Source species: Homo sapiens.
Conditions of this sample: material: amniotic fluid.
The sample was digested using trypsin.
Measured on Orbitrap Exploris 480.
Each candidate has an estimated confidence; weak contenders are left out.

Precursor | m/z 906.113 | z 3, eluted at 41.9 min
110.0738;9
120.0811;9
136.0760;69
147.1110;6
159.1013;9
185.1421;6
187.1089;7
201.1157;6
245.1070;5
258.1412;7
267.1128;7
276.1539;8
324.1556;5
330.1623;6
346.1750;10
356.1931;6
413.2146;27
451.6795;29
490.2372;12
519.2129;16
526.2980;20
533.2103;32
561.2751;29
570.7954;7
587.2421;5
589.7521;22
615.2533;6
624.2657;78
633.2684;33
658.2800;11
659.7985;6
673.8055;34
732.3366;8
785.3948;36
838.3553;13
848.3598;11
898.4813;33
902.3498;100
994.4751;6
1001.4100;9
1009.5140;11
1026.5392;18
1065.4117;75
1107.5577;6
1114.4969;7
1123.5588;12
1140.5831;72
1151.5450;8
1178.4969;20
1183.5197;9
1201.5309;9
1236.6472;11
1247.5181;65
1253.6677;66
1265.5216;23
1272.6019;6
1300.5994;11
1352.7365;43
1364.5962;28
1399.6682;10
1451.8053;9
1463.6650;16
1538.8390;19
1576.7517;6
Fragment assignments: 902.3498 -> b_7; 624.2657 -> b_10-H2O++; 1065.4117 -> b_8; 1140.5831 -> y_9; 136.0760 -> imm Y; 1253.6677 -> y_10; 1247.5181 -> b_10-H2O; 1352.7365 -> y_11; 785.3948 -> y_6; 633.2684 -> b_10++; 898.4813 -> y_7; 533.2103 -> b_8++; 451.6795 -> b_7++; 1364.5962 -> b_11; 413.2146 -> y_3; 1265.5216 -> b_10; 589.7521 -> b_9++; 1178.4969 -> b_9; 526.2980 -> y_4; 1538.8390 -> y_13; 1026.5392 -> y_8; 1463.6650 -> b_12; 838.3553 -> b_7-CH4SO; 1123.5588 -> y_9-NH3; 1009.5140 -> y_8-NH3; 1300.5994 -> b_11-CH4SO; 658.2800 -> b_5; 1236.6472 -> y_10-NH3; 1399.6682 -> b_12-CH4SO; 1451.8053 -> y_12; 1001.4100 -> b_8-CH4SO; 1201.5309 -> b_10-CH4SO; 276.1539 -> y_2; 732.3366 -> b_12++; 1114.4969 -> b_9-CH4SO; 187.1089 -> SV internal; 570.7954 -> y_9++; 1576.7517 -> b_13; 147.1110 -> y_1; 330.1623 -> b_2; 356.1931 -> LNQ internal; 587.2421 -> b_4
Ranked matches:
  (+26)-RM(ox)PC(cam)AEDYLSVVLNQLC(cam)VLHEK | 75%
Neutral mass: 2715.317 Da